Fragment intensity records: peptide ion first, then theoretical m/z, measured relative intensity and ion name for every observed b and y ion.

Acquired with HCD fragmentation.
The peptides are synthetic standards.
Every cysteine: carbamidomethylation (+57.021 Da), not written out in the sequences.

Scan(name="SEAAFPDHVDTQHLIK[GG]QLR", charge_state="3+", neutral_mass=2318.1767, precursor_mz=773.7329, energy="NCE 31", mz_values=[175.119,217.082,288.119,288.203,359.156,416.262,506.225,511.317,625.870,658.399,683.383,718.304,732.918,771.484,774.857,801.447,831.400,858.961,884.568,907.487,981.021,1016.540,1021.627,1052.058,1069.458,1149.685,1250.733,1298.565,1365.760,1464.828], intensity_values=[6,33,42,2,27,4,1,5,4,13,4,4,6,16,2,26,1,9,14,100,28,14,11,14,2,3,5,3,8,2], annotation=["y1+","b2+","b3+","y2+","b4+","y3+","b5+","y7++","y9++","y4+","y10++","b7+","y11++","y5+","b14++","y12++","b15++","y13++","y6+","y14++","y15++","y16++","y7+","y17++","b10+","y8+","y9+","b12+","y10+","y11+"])

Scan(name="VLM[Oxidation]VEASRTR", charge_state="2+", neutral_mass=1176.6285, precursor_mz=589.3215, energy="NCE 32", mz_values=[175.119,213.160,276.167,295.672,360.195,409.728,451.742,459.264,483.245,502.266,519.300,539.787,588.306,590.337,719.379,818.448,902.476], intensity_values=[100,68,14,37,60,18,30,16,55,18,13,53,14,38,31,34,45], annotation=["y1+","b2+","y2+","y5++","b3+","y7++","b8++","b4+","y8++","b9++","y4+","y9++","b5+","y5+","y6+","y7+","b8+"])

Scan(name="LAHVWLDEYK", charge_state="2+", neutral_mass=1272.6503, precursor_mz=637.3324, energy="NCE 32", mz_values=[147.113,185.128,304.171,310.176,322.187,418.227,421.256,439.219,545.272,554.246,580.790,607.335,667.330,720.419,835.446,853.409,952.477,964.489,1089.536,1127.552,1160.573], intensity_values=[27,4,11,50,100,1,26,15,94,19,21,11,20,7,10,90,62,15,10,3,2], annotation=["y1+","b2+","b5++","y2+","b3+","b7++","b4+","y3+","y8++","y4+","y9++","b5+","y5+","b6+","b7+","y6+","y7+","b8+","y8+","b9+","y9+"])

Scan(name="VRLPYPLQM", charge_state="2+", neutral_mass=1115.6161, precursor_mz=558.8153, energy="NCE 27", mz_values=[150.058,256.177,278.117,315.192,363.719,369.261,391.201,420.261,466.314,484.290,488.254,629.377,651.317,726.430,748.370,839.514,861.454,967.572], intensity_values=[12,3,26,3,37,5,1,16,1,15,23,100,1,2,2,80,2,21], annotation=["y1+","b2+","y2+","b5++","b6++","b3+","y3+","b7++","b4+","b8++","y4+","b5+","y5+","b6+","y6+","b7+","y7+","b8+"])

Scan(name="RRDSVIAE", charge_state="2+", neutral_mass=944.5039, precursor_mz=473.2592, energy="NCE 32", mz_values=[148.060,219.098,258.138,307.672,313.210,332.182,364.214,399.733,428.236,614.337,727.421,798.458], intensity_values=[44,76,32,53,8,5,100,76,14,17,12,4], annotation=["y1+","y2+","b4++","b5++","b2+","y3+","b6++","b7++","b3+","b5+","b6+","b7+"])

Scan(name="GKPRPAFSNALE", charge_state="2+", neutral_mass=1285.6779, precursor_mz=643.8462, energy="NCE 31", mz_values=[148.060,186.124,261.145,332.182,439.278,478.259,513.778,551.288,570.320,607.367,754.436,848.415,955.511,1026.548,1101.569,1139.632], intensity_values=[14,18,29,2,6,28,100,6,45,2,7,2,12,36,18,5], annotation=["y1+","b2+","y2+","y3+","b4+","b9++","b10++","y10++","b11++","b6+","b7+","y8+","b9+","b10+","y10+","b11+"])

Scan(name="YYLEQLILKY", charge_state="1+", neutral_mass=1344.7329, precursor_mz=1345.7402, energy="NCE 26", mz_values=[327.134,423.260,440.218,536.344,569.261,649.428,697.319,777.487,810.403,923.487,1036.571,1164.666,1182.677], intensity_values=[2,2,5,7,6,7,20,8,83,100,54,16,4], annotation=["b2+","y3+","b3+","y4+","b4+","y5+","b5+","y6+","b6+","b7+","b8+","b9+","y9+"])

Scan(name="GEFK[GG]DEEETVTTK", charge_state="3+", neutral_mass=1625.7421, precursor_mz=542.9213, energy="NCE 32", mz_values=[147.113,175.108,187.071,224.642,248.160,275.166,334.140,349.208,448.277,549.324,576.278,647.312,678.367,691.305,720.846,807.409,820.347,936.452,949.390,1051.479,1078.432,1179.480], intensity_values=[27,2,63,2,45,3,5,100,39,76,8,26,63,7,37,34,8,16,7,48,2,1], annotation=["y1+","y3++","b2+","y4++","y2+","y5++","b3+","y3+","y4+","y5+","b4+","y10++","y6+","b5+","y11++","y7+","b6+","y8+","b7+","y9+","b8+","b9+"])

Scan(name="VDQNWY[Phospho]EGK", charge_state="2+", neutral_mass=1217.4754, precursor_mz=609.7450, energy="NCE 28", mz_values=[147.113,204.134,215.103,333.177,343.161,381.647,457.204,502.697,560.211,576.207,643.283,762.286,876.329,886.313,1004.387,1015.356,1119.414], intensity_values=[13,40,42,29,21,7,12,21,10,88,2,86,100,2,7,3,62], annotation=["y1+","y2+","b2+","y3+","b3+","y5++","b4+","y7++","y8++","y4+","b5+","y5+","y6+","b6+","y7+","b7+","y8+"])

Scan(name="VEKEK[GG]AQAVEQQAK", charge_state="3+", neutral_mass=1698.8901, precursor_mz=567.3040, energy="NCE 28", mz_values=[147.113,218.150,229.118,302.158,346.208,351.693,357.213,364.701,387.211,400.219,451.241,464.248,474.267,486.256,486.759,499.767,549.301,603.310,607.828,613.822,672.349,677.852,702.378,728.394,736.397,741.881,773.415,777.400,799.431,800.918,901.474,927.489,972.511,998.527], intensity_values=[6,9,43,2,7,11,2,6,5,11,7,27,19,7,4,40,18,97,5,4,7,3,87,24,83,2,100,4,20,47,16,10,8,14], annotation=["y1+","y2+","b2+","y5++","y3+","y6++","b3+","b5++","y7++","b6++","y8++","b7++","y4+","b4+","y9++","b8++","b9++","y5+","y10++","b10++","y11++","b11++","y6+","b5+","y12++","b12++","y7+","b13++","b6+","y13++","y8+","b7+","y9+","b8+"])

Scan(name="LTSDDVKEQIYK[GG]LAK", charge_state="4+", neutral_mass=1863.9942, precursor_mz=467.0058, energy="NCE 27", mz_values=[147.113,215.139,218.150,331.234,368.721,425.263,445.266,508.748,532.225,550.961,573.372,584.644,617.861,631.293,667.396,724.909,736.435,782.422,825.938,849.519,977.578,1016.490,1106.620], intensity_values=[27,45,30,38,18,4,6,14,11,28,83,27,25,7,31,56,78,100,46,11,5,22,11], annotation=["y1+","b2+","y2+","y3+","y5++","y6++","y10+++","b9++","b5+","y13+++","y4+","y14+++","y9++","b6+","y10++","y11++","y5+","y12++","y13++","y6+","y7+","b9+","y8+"])